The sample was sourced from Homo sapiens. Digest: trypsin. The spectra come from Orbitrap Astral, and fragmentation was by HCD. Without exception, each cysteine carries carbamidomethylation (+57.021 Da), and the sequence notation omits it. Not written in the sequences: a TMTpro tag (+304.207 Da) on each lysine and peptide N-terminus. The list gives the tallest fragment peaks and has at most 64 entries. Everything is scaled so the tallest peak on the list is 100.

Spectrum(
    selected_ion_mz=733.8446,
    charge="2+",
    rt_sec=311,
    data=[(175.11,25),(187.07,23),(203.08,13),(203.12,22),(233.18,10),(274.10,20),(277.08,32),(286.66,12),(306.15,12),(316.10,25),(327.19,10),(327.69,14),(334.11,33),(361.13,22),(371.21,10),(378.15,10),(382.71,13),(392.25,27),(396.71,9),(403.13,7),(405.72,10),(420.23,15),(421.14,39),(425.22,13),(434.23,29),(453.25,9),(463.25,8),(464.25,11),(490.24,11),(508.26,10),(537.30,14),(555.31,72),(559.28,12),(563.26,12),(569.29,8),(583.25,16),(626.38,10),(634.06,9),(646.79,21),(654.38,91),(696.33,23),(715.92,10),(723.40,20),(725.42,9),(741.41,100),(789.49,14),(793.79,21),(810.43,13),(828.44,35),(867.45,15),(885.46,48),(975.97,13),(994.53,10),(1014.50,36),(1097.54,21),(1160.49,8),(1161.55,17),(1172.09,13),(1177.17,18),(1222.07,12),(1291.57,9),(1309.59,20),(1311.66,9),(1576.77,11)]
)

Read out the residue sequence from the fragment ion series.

With a charge of 2+, the precursor at m/z 733.8446 amounts to 1465.675 Da as a neutral molecule.

b ladder, read from the N-terminal end, beginning with a proton (1.007):
b1 392.25: +391.24 = S with the terminal +304.21
b2 555.31: +163.06 = Y
b3 654.38: +99.07 = V
b4 741.41: +87.03 = S
b5 828.44: +87.03 = S
b6 885.46: +57.02 = G
b7 1014.50: +129.04 = E
b8 1161.55: +147.05 = M(+15.99)
(MH+ - H2O) less the final b ion: 287.12 = a gap that fits T + W (order open)

So far the sequence reads SYVSSGEM(ox)[287.12], with masses in place of the unread parts.

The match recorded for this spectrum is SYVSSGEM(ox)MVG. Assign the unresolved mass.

287.12 Da is MVG, whose residues add up to 287.130.
The whole peptide comes to 1465.675 Da, against 1465.675 measured.

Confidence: 98%
Peak assignments:
y2: 175.11
internal GE: 187.07
internal SGE: 274.10
internal EM(ox): 277.08
y3: 306.15
internal GEM(ox)-18: 316.10
internal GEM(ox): 334.11
internal SSGE: 361.13
internal M(ox)MV: 378.15
b1: 392.25
internal SGEM(ox): 421.14
b2-18: 537.30
b2: 555.31
a3: 626.38
b3: 654.38
b4-18: 723.40
b4: 741.41
b5-18: 810.43
b5: 828.44
b6-18: 867.45
b6: 885.46
b7: 1014.50
b8-64: 1097.54
b8: 1161.55